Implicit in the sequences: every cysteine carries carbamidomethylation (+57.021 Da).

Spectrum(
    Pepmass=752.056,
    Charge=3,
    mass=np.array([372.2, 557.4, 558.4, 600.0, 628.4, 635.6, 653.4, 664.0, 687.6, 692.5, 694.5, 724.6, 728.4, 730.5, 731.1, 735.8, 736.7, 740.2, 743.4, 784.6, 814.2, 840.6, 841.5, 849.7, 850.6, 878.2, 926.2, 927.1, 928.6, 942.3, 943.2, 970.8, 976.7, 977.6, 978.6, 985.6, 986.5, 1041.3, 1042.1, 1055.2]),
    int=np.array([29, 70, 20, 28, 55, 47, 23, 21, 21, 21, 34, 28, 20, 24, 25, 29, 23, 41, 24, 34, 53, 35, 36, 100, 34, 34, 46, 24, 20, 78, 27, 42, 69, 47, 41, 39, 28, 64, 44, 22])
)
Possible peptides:
1. KAAAAAGAVAGSGSGAAGGSGVAGGAGPAK	0.90
Modifications: none
Formula: C92H156N32O34
Theoretical neutral mass: 2253.1462 Da
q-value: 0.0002
Taxon: Chlamydomonas reinhardtii
Precursor neutral mass: 2253.146 Da
Identified fragments: 372.2: y4+, 557.4: y7+, 628.4: y8+, 784.6: y10+, 928.6: y12+, 985.6: y13+, 600.0: b16++, 635.6: b17++, 664.0: b18++, 692.5: b19++, 735.8: b20++, 814.2: b22++, 849.7: b23++, 878.2: b24++, 942.3: b26++, 970.8: b27++, 840.6: b23-H2O++, 558.4: y7+ iso1, 986.5: y13+ iso1

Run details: organism=Chlamydomonas reinhardtii. Conditions of this sample: run type: fraction series; strain: UTEX 2337 (cell wall-less); material: whole cells; extract: nuclear extract (CelLytic PN kit); method: size exclusion fractionation (BioSep-SEC-s4000), Orbitrap Fusion; fraction: 27. Digest: trypsin. Expect fragment mass errors of up to 0.5 m/z.